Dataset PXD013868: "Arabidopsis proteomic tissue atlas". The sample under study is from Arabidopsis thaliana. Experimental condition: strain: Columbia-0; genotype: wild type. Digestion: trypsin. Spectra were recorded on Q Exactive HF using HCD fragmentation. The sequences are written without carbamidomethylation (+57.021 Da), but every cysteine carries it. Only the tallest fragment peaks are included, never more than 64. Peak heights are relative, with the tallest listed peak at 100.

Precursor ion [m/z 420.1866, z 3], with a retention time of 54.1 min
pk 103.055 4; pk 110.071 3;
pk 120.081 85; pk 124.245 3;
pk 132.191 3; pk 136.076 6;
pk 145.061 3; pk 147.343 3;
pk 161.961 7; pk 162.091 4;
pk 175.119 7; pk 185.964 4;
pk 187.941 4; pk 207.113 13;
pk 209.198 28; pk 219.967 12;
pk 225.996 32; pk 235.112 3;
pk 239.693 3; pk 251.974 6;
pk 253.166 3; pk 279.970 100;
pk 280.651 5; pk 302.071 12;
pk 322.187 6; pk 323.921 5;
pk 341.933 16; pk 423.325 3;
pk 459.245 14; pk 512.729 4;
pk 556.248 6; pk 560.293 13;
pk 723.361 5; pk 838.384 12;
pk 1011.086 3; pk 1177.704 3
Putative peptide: FSGEDYTHFR
Certainty: 99%
Molecular formula: C57H75N15O18
Calculated monoisotopic mass: 1257.5415 Da
Share of listed intensity explained: 42%
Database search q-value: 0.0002
Residues whose order the peaks leave open: G3-E4
Peak assignments: y1 = 175.119; y2 = 322.187; y3 = 459.245; y4 = 560.293; y4 2+ = 280.651; y5 = 723.361; y6 = 838.384; y8 2+ = 512.729; y9 2+ = 556.248; b2 = 235.112; a2 = 207.113; int(SG) = 145.061; Imm-H = 110.071; Imm-F = 120.081; Imm-Y = 136.076